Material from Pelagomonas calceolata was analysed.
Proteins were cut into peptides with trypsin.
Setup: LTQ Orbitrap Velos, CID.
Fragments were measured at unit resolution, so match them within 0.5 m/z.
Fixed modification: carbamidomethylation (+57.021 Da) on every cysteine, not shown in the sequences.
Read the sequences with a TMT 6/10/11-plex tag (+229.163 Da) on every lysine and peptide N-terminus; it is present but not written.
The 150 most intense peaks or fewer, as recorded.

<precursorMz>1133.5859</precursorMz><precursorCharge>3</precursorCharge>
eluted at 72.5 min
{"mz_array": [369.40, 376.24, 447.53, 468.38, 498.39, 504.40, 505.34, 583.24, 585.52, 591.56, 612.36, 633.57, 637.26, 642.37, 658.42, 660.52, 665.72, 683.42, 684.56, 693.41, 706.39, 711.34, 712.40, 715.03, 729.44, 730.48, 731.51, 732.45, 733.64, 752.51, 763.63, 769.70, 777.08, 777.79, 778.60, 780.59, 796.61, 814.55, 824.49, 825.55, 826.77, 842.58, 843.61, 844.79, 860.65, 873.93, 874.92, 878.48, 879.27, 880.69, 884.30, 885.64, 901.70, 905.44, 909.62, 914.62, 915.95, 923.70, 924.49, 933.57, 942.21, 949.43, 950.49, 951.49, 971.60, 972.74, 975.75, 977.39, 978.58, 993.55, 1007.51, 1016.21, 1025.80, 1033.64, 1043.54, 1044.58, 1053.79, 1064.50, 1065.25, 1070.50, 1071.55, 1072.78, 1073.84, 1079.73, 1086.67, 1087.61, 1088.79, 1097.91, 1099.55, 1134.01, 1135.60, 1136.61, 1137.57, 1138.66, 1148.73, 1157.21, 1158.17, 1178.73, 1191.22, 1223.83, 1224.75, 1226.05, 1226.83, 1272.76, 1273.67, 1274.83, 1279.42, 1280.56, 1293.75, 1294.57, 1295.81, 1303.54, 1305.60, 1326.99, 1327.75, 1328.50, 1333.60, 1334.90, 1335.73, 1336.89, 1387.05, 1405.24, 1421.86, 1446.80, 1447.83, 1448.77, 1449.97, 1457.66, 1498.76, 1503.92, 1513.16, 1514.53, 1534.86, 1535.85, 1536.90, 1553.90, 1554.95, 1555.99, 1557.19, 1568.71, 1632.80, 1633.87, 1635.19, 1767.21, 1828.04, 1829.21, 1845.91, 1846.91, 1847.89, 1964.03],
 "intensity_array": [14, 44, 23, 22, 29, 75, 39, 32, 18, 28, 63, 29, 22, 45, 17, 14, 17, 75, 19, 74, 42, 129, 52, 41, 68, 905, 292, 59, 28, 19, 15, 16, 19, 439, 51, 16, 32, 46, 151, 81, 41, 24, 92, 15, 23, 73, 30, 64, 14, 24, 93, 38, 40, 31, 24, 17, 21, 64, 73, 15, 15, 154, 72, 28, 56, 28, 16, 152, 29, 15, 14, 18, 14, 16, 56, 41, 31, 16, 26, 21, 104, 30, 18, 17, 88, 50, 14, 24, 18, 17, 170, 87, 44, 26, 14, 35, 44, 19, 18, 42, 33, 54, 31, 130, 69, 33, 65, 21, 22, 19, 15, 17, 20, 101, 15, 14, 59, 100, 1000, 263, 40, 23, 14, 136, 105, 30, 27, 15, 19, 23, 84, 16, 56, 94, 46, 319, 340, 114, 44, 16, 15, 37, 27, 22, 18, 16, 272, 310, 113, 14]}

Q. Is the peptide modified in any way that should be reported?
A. Yes: oxidation on M1.

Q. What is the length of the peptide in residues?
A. 28 residues long.

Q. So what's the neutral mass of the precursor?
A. 3397.736 Da, the result of (m/z minus 1.00728) times 3.

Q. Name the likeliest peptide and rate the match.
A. M[Oxidation]TLDGDAWPTLGEGGVPALWDQIPEGAK
Assignment confidence: 0.99

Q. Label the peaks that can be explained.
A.
376.24: y1
504.40: y3
633.57: y4
693.41: y10²⁺
706.39: b4
730.48: y5
731.51: y5 13C
777.79: y12²⁺
843.61: y6
844.79: y6 13C
873.93: b15²⁺
878.48: b6
884.30: y15²⁺
923.70: b16²⁺
949.43: b7
950.49: b7 13C
971.60: y7
972.74: y7 13C
977.39: y17²⁺
1086.67: y8
1087.61: y8 13C
1135.60: b8
1136.61: b8 13C
1157.21: b20²⁺
1272.76: y9
1273.67: y9 13C
1333.60: b10
1446.80: b11
1447.83: b11 13C
1535.85: y12-H2O
1553.90: y12
1554.95: y12 13C
1845.91: b16
1846.91: b16 13C